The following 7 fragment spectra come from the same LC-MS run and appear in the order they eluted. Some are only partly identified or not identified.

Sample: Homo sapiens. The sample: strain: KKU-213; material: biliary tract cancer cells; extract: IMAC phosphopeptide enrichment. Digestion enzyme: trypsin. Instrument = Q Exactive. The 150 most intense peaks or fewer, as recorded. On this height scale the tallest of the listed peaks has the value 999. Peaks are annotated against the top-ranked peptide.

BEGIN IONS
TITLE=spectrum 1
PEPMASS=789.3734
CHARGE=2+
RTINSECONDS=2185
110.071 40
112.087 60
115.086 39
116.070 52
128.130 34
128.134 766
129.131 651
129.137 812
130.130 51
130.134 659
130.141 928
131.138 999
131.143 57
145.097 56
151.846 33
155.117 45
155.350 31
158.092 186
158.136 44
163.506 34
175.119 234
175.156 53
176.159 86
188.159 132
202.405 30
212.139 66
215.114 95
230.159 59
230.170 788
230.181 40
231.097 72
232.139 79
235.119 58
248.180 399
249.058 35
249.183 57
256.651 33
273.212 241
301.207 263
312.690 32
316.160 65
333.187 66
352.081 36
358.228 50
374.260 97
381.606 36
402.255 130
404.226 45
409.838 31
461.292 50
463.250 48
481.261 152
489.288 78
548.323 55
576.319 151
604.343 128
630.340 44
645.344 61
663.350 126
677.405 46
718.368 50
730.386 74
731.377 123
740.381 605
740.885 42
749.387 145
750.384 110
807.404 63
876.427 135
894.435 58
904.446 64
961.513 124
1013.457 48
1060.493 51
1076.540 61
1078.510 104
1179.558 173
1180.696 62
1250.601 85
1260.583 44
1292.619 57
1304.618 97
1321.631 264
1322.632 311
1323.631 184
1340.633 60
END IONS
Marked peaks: y1 +R = 175.119; y2 +G = 232.139; y3 +T = 333.187; y4 +A = 404.226; y6 +LS = 604.343; b1 +[TMT6plex]-A = 301.207; b2 +T = 402.255; b3 +S = 489.288; b4 +S = 576.319; b5 +S = 663.350; b7 +SG = 807.404; y1-NH3 = 158.092; y2-NH3 = 215.114; y3-NH3 = 316.160; y8-H3PO4 = 730.386; y10-H3PO4 = 904.446; y12-H3PO4 = 1078.510; y13-H3PO4 = 1179.558; b5-H2O = 645.344; b8-H3PO4 = 876.427; b10-H3PO4 = 1076.540; a1 = 273.212; a2 = 374.260; a3 = 461.292; a4 = 548.323; p-H3PO4++ = 740.381; immonium R-NH3 = 112.087; intact tag = 230.170; tag reporter = 128.130; tag reporter = 128.134; tag reporter = 129.131; tag reporter = 129.137; tag reporter = 130.130; tag reporter = 130.134; tag reporter = 130.141; tag reporter = 131.138; tag reporter = 131.143; p-H3PO4++ isotope = 740.885
Suggested sequence: [TMT6plex]-ATSSSSGS[Phospho]LSATGR (confidence 0.55); or [TMT6plex]-ATSSSSGSLS[Phospho]ATGR (confidence 0.40)
Too few site-determining ions to place the modification firmly.
Protein's organism: Homo sapiens

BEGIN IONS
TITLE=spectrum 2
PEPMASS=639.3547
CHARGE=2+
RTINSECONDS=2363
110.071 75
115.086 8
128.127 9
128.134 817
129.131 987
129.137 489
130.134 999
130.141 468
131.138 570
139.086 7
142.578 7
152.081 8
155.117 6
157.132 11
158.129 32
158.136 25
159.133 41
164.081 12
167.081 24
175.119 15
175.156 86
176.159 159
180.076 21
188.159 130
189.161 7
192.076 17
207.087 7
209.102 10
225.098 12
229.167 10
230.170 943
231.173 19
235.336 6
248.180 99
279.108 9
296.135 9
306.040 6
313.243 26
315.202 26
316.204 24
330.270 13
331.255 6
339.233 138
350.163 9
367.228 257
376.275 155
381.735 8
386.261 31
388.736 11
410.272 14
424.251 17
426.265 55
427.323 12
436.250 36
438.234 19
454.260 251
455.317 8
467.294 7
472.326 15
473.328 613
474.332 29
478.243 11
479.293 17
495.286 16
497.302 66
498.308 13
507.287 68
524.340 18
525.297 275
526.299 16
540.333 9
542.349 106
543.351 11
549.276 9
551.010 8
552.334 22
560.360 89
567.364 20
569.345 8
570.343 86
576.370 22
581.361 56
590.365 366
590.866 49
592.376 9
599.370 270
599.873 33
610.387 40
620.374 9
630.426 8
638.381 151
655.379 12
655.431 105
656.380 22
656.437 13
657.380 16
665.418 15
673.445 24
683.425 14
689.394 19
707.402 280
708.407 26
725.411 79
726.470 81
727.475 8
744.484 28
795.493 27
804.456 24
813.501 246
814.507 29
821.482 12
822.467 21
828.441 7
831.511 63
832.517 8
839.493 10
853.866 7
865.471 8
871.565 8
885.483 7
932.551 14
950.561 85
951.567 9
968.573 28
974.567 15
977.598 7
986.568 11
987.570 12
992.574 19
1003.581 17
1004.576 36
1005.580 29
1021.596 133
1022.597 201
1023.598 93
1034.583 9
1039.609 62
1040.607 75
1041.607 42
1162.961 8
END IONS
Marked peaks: y1 +K[TMT6plex] = 376.275; y2 +P = 473.328; b1 +[TMT6plex]-H = 367.228; b2 +S = 454.260; b3 +A = 525.297; y2-H2O = 455.317; y3-H3PO4 = 542.349; y4-H3PO4 = 655.431; y5-H3PO4 = 726.470; y6-H3PO4 = 813.501; b2-H2O = 436.250; b3-H2O = 507.287; b4-H2O = 620.374; b5-H3PO4 = 707.402; b6-H3PO4 = 804.456; a1 = 339.233; a2 = 426.265; a3 = 497.302; p-H3PO4++ = 590.365; immonium H = 110.071; intact tag = 230.170; tag reporter = 128.127; tag reporter = 128.134; tag reporter = 129.131; tag reporter = 129.137; tag reporter = 130.134; tag reporter = 130.141; tag reporter = 131.138; intact tag isotope = 231.173; y2 isotope = 474.332; a3 isotope = 498.308; b3 isotope = 526.299; y3-H3PO4 isotope = 543.351; p-H3PO4++ isotope = 590.866; y4-H3PO4 isotope = 656.437; b5-H3PO4 isotope = 708.407; y5-H3PO4 isotope = 727.475; y6-H3PO4 isotope = 814.507
Suggested sequence: [TMT6plex]-HSAIS[Phospho]PK[TMT6plex] (confidence 0.98)
Elemental formula: C48[13C]8H95N12[15N]2O17P
Matched intensity: 73%
Protein's organism: Homo sapiens

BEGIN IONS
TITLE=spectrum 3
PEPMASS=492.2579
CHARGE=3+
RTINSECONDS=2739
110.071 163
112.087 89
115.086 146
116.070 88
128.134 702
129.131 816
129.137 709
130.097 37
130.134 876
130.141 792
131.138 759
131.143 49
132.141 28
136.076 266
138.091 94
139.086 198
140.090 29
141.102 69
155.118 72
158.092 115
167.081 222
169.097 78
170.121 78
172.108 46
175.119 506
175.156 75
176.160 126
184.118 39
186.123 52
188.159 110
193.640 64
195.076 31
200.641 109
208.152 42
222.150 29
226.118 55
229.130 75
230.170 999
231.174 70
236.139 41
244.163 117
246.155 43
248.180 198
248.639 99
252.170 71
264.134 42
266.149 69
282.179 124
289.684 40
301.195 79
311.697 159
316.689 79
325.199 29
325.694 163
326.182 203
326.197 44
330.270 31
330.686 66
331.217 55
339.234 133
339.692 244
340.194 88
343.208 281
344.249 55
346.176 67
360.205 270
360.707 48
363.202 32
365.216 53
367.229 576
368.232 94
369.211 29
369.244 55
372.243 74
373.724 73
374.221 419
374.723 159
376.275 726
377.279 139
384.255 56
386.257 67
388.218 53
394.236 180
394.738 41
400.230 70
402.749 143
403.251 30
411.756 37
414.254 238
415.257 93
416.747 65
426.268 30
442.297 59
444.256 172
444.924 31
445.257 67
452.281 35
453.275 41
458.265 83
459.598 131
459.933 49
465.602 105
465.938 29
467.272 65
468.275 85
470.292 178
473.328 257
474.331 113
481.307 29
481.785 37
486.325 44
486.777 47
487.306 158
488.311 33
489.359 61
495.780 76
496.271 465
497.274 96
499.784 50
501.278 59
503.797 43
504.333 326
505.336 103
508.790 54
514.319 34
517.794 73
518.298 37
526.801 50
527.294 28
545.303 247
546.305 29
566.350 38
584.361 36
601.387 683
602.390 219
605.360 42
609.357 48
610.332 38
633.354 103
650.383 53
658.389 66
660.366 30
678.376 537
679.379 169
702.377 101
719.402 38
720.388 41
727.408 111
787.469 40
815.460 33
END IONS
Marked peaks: y1 +R = 175.119; y2 +A = 246.155; y3 +P = 343.208; y3++ = 172.108; y4 +T = 444.256; y5 +T = 545.303; y6 +L = 658.389; b1++ +[TMT6plex]-R = 193.640; b2++ +T = 244.163; b3 +Y = 650.383; b3++ = 325.694; y1-NH3 = 158.092; y2-NH3 = 229.130; y3-H2O = 325.199; y3-NH3 = 326.182; y5-H2O = 527.294; y7-H3PO4 = 727.408; b2-NH3 = 470.292; b3-NH3 = 633.354; b3-H2O++ = 316.689; b4-H3PO4 = 719.402; b4-H3PO4++ = 360.205; b5-H3PO4++ = 416.747; b6-H3PO4++ = 467.272; b7-H3PO4++ = 517.794; p-H3PO4+++ = 459.598; immonium R-NH3 = 112.087; immonium Y = 136.076; intact tag = 230.170; tag reporter = 128.134; tag reporter = 129.131; tag reporter = 129.137; tag reporter = 130.134; tag reporter = 130.141; tag reporter = 131.138; tag reporter = 131.143; tag reporter isotope = 132.141; intact tag isotope = 231.174; b3++ isotope = 326.197; b4-H3PO4++ isotope = 360.707; y4 isotope = 445.257; p-H3PO4+++ isotope = 459.933; b7-H3PO4++ isotope = 518.298; y5 isotope = 546.305
Suggested sequence: [TMT6plex]-RTYS[Phospho]LTTPAR (confidence 0.99)
Elemental formula: C58[13C]4H105N17[15N]O21P
Matched intensity: 45%
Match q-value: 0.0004
Protein's organism: Homo sapiens

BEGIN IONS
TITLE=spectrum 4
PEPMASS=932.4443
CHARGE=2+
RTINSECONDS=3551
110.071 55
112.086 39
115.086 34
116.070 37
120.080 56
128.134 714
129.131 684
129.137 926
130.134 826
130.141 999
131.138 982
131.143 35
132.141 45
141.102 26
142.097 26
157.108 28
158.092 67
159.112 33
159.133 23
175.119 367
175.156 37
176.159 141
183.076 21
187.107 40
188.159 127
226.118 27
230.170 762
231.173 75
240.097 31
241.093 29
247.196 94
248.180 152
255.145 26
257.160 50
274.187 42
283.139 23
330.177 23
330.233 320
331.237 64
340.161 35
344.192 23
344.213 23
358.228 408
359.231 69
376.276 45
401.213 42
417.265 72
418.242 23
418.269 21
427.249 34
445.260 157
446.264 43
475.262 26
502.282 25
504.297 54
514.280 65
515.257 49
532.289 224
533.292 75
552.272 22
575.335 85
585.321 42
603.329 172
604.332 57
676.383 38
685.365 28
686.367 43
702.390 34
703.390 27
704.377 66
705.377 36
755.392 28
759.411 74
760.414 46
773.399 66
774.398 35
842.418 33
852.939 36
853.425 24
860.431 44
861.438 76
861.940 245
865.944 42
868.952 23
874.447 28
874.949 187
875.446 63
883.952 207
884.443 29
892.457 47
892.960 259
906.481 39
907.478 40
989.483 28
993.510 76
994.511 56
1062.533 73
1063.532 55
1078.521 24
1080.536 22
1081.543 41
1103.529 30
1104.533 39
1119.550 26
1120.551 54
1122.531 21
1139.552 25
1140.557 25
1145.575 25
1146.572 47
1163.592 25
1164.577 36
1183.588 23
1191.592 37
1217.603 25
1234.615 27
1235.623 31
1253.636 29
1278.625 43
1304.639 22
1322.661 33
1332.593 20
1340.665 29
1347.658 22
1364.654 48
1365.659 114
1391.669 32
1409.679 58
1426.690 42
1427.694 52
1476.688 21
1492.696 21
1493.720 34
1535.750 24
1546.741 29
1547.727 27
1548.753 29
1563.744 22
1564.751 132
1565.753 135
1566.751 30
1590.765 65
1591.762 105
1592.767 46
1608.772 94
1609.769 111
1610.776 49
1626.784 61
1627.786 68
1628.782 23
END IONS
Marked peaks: y1 +R = 175.119; y2 +V = 274.187; y4 +GS = 418.242; y5 +G = 475.262; y8 +GLG = 702.390; y9 +G = 759.411; y10 +F = 906.481; y11 +S = 993.510; b1 +[TMT6plex]-Q = 358.228; b2 +S = 445.260; b3 +S = 532.289; b4 +A = 603.329; b5 +T = 704.377; b11 = 1332.593; y1-H2O = 157.108; y1-NH3 = 158.092; y2-NH3 = 257.160; y3-NH3 = 344.192; y4-NH3 = 401.213; y8-NH3 = 685.365; y12-H3PO4 = 1062.533; b2-H2O = 427.249; b3-H2O = 514.280; b4-H2O = 585.321; b5-H2O = 686.367; b6-H3PO4 = 773.399; b7-H3PO4 = 860.431; b11-H3PO4 = 1234.615; a1 = 330.233; a2 = 417.265; a3 = 504.297; a4 = 575.335; a5 = 676.383; immonium R-NH3 = 112.086; immonium F = 120.080; intact tag = 230.170; tag reporter = 128.134; tag reporter = 129.131; tag reporter = 129.137; tag reporter = 130.134; tag reporter = 130.141; tag reporter = 131.138; tag reporter = 131.143; tag reporter isotope = 132.141; intact tag isotope = 231.173; a1 isotope = 331.237; b1 isotope = 359.231; a2 isotope = 418.269; b2 isotope = 446.264; b3 isotope = 533.292; b4 isotope = 604.332; y8 isotope = 703.390; b5 isotope = 705.377; y9 isotope = 760.414; b6-H3PO4 isotope = 774.398; y10 isotope = 907.478; y11 isotope = 994.511; y12-H3PO4 isotope = 1063.532; b11-H3PO4 isotope = 1235.623
Suggested sequence: [TMT6plex]-QSSATS[Phospho]SFGGLGGGSVR (confidence 0.95)
Elemental formula: C71[13C]4H124N22[15N]O30P
Matched intensity: 67%
Protein's organism: Homo sapiens

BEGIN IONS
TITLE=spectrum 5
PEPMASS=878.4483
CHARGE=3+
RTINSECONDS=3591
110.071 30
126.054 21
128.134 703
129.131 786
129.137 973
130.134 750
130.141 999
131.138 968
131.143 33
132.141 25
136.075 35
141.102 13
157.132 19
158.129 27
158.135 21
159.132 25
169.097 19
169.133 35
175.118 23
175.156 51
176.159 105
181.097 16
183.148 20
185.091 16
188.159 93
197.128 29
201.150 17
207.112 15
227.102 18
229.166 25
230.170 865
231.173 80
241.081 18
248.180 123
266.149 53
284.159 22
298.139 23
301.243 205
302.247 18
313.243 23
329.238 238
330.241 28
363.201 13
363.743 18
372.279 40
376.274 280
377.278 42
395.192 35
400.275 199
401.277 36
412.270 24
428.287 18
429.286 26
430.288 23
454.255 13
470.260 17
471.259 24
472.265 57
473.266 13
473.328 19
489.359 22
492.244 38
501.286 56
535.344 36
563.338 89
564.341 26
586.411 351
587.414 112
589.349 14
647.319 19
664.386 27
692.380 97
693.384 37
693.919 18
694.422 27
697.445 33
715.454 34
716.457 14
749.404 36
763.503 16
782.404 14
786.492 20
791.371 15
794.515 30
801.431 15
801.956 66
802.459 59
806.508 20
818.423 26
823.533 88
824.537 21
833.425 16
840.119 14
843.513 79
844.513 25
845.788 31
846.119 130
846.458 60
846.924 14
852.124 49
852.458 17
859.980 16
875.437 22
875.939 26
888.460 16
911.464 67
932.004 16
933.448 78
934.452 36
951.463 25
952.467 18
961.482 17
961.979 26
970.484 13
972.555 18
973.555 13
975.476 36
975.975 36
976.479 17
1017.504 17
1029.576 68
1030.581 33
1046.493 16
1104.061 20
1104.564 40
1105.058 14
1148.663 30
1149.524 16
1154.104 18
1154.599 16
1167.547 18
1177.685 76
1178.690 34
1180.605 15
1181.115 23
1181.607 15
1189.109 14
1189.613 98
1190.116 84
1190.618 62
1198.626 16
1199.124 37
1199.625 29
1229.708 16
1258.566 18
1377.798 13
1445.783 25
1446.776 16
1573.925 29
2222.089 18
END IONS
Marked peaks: y1 +K[TMT6plex] = 376.274; y2 +L = 489.359; y3 +P = 586.411; y4 +E = 715.454; y5 +A = 786.492; y6 +G = 843.513; y7 +E = 972.555; y8 +G = 1029.576; y9++ +K[TMT6plex] = 693.919; y11++ +SE = 801.956; b1 +[TMT6plex]-V = 329.238; b2 +A = 400.275; b3 +Y = 563.338; b4 +E = 692.380; b5 +G = 749.404; y4-H2O = 697.445; y17-H3PO4++ = 1104.061; b6-H3PO4 = 818.423; b7-H3PO4 = 933.448; b9-H3PO4 = 1149.524; b11-H3PO4++ = 782.404; b12-H3PO4++ = 846.924; b13-H3PO4++ = 875.437; b15-H3PO4++ = 975.476; a1 = 301.243; a2 = 372.279; a3 = 535.344; a4 = 664.386; p-H3PO4+++ = 845.788; internal-EP = 227.102; internal-AEP = 298.139; immonium Y = 136.075; intact tag = 230.170; tag reporter = 128.134; tag reporter = 129.131; tag reporter = 129.137; tag reporter = 130.134; tag reporter = 130.141; tag reporter = 131.138; tag reporter = 131.143; tag reporter isotope = 132.141; intact tag isotope = 231.173; a1 isotope = 302.247; b1 isotope = 330.241; y1 isotope = 377.278; b2 isotope = 401.277; b3 isotope = 564.341; y3 isotope = 587.414; b4 isotope = 693.384; y9++ isotope = 694.422; y4 isotope = 716.457; y11++ isotope = 802.459; y6 isotope = 844.513; b13-H3PO4++ isotope = 875.939; b7-H3PO4 isotope = 934.452; y7 isotope = 973.555; b15-H3PO4++ isotope = 975.975; b15-H3PO4++ 2nd isotope = 976.479; y8 isotope = 1030.581; y17-H3PO4++ isotope = 1104.564; y17-H3PO4++ 2nd isotope = 1105.058
Suggested sequence: [TMT6plex]-VAYEGS[Phospho]DSEK[TMT6plex]GEGAEPLK[TMT6plex] (confidence 0.75); or [TMT6plex]-VAYEGSDS[Phospho]EK[TMT6plex]GEGAEPLK[TMT6plex] (confidence 0.20)
Too few site-determining ions to place the modification firmly.
Protein's organism: Homo sapiens

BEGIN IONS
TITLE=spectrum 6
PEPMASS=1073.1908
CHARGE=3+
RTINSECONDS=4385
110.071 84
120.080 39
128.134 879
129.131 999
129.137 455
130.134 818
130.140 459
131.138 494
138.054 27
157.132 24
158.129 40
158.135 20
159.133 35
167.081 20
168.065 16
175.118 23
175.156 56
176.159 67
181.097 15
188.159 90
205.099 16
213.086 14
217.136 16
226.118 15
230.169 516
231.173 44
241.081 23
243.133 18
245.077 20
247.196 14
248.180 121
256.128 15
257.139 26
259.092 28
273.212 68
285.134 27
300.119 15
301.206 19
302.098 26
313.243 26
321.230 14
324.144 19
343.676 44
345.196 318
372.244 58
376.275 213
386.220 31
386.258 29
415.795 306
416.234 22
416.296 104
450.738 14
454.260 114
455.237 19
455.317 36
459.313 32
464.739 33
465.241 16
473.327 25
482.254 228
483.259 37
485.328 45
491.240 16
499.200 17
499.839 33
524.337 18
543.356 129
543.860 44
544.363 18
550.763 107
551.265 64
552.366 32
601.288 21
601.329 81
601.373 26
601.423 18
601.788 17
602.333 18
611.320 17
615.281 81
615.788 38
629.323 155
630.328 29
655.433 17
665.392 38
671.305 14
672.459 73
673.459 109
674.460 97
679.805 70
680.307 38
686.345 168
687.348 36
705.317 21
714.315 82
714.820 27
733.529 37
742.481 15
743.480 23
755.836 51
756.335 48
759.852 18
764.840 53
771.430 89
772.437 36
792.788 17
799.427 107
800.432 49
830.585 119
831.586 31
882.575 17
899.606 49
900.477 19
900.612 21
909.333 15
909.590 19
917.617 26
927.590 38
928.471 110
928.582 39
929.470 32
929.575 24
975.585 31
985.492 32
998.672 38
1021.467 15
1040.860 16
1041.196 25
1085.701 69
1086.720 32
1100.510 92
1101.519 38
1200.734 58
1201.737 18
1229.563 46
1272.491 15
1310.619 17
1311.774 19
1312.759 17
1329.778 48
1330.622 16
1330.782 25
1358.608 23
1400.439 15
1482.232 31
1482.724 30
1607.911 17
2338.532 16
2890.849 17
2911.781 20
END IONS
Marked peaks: y1 +K[TMT6plex] = 376.275; y2 +K[TMT6plex] = 733.529; y3 +P = 830.585; y3++ = 415.795; b1 +[TMT6plex]-D = 345.196; b2 +H = 482.254; b3 +F = 629.323; b4 +G = 686.345; b4++ = 343.676; b5 +L = 799.427; b6 +E = 928.471; b6++ = 464.739; b7 +G = 985.492; b8 +D = 1100.510; b8++ = 550.763; b9 +E = 1229.563; b9++ = 615.281; b10 +E = 1358.608; b10++ = 679.805; y4-H3PO4 = 899.606; y5-H3PO4 = 998.672; y5-H3PO4++ = 499.839; y6-H3PO4 = 1085.701; y6-H3PO4++ = 543.356; y7-H3PO4 = 1200.734; y8-H3PO4 = 1329.778; y8-H3PO4++ = 665.392; b11-H2O++ = 714.315; b12-H2O++ = 764.840; a2 = 454.260; a3 = 601.329; a5 = 771.430; a6 = 900.477; internal-EE-H2O = 241.081; internal-LE = 243.133; internal-DE = 245.077; internal-HF-CO = 257.139; internal-EE = 259.092; internal-HF = 285.134; internal-EGD = 302.098; internal-HFGL = 455.237; internal-PK[TMT6plex] = 455.317; immonium H = 110.071; immonium F = 120.080; intact tag = 230.169; tag reporter = 128.134; tag reporter = 129.131; tag reporter = 129.137; tag reporter = 130.134; tag reporter = 130.140; tag reporter = 131.138; intact tag isotope = 231.173; y3++ isotope = 416.296; b6++ isotope = 465.241; b2 isotope = 483.259; y6-H3PO4++ isotope = 543.860; y6-H3PO4++ 2nd isotope = 544.363; b8++ isotope = 551.265; b9++ isotope = 615.788; b3 isotope = 630.328; b10++ isotope = 680.307; b4 isotope = 687.348; b11-H2O++ isotope = 714.820; a5 isotope = 772.437; b5 isotope = 800.432; y3 isotope = 831.586; y4-H3PO4 isotope = 900.612; b6 isotope = 929.470; b8 isotope = 1101.519; y7-H3PO4 isotope = 1201.737; y8-H3PO4 isotope = 1330.782
Suggested sequence: [TMT6plex]-DHFGLEGDEESTMLEDSVS[Phospho]PK[TMT6plex]K[TMT6plex] (confidence 0.75); or [TMT6plex]-DHFGLEGDEESTMLEDS[Phospho]VSPK[TMT6plex]K[TMT6plex] (confidence 0.25)
Too few site-determining ions to place the modification firmly.
Protein's organism: Homo sapiens

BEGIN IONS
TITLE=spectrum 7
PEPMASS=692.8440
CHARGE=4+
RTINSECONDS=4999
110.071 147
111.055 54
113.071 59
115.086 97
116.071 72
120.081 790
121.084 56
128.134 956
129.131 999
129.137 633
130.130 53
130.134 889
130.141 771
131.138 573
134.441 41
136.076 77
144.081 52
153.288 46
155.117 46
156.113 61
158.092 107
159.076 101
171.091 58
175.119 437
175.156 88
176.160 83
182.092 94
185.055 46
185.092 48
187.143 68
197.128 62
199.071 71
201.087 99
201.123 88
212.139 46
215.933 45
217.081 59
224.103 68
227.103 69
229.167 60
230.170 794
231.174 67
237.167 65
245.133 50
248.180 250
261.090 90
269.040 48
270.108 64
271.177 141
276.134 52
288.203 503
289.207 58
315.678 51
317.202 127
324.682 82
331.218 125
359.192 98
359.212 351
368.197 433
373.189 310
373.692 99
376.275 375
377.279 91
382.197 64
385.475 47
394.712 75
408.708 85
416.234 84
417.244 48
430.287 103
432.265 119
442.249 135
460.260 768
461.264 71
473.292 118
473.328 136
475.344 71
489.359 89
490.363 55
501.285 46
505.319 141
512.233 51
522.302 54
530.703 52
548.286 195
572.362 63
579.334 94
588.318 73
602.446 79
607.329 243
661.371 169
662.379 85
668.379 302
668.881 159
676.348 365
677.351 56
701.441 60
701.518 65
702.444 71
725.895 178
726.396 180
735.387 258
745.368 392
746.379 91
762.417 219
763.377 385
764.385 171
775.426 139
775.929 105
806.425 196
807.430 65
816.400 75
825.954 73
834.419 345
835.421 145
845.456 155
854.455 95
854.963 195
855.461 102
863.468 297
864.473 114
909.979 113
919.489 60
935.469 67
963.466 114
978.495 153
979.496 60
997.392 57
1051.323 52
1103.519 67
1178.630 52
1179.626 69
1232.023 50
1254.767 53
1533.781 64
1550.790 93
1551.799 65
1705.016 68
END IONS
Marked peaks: y1 +R = 175.119; y2 +L = 288.203; y3 +E = 417.244; y4 +M = 548.286; y5 +I = 661.371; y6 +T = 762.417; y7 +T = 863.468; y8 +D = 978.495; y9++ +K[TMT6plex] = 668.379; y10++ +D = 725.895; y11++ +V = 775.426; y12++ +T = 825.954; y13++ +G = 854.455; b1 +[TMT6plex]-E = 359.212; b2 +T = 460.260; b3 +F = 607.329; y1-NH3 = 158.092; y2-NH3 = 271.177; y7-H2O = 845.456; y14-H2O++ = 909.979; b2-H2O = 442.249; b4-H3PO4 = 676.348; b5-H3PO4 = 763.377; b6-H3PO4 = 834.419; b7-H3PO4 = 963.466; a1 = 331.218; a2 = 432.265; a3 = 579.334; internal-SA = 159.076; internal-DT-H2O = 199.071; internal-AE = 201.087; internal-TV = 201.123; internal-DT = 217.081; internal-IM = 245.133; internal-ME = 261.090; internal-DK[TMT6plex] = 473.292; internal-VDK[TMT6plex] = 572.362; internal-DK[TMT6plex]D = 588.318; immonium F = 120.081; intact tag = 230.170; tag reporter = 128.134; tag reporter = 129.131; tag reporter = 129.137; tag reporter = 130.130; tag reporter = 130.134; tag reporter = 130.141; tag reporter = 131.138; immonium F isotope = 121.084; intact tag isotope = 231.174; y2 isotope = 289.207; b2 isotope = 461.264; y5 isotope = 662.379; y9++ isotope = 668.881; b4-H3PO4 isotope = 677.351; y10++ isotope = 726.396; b5-H3PO4 isotope = 764.385; y11++ isotope = 775.929; b6-H3PO4 isotope = 835.421; y13++ isotope = 854.963; y13++ 2nd isotope = 855.461; y7 isotope = 864.473; y8 isotope = 979.496
Suggested sequence: [TMT6plex]-ETFS[Phospho]SAEGTVDK[TMT6plex]DTTIMELR (confidence 0.70); or [TMT6plex]-ETFSS[Phospho]AEGTVDK[TMT6plex]DTTIMELR (confidence 0.25); or [TMT6plex]-ETFSSAEGT[Phospho]VDK[TMT6plex]DTTIMELR (confidence 0.05)
Too few site-determining ions to place the modification firmly.
Protein's organism: Homo sapiens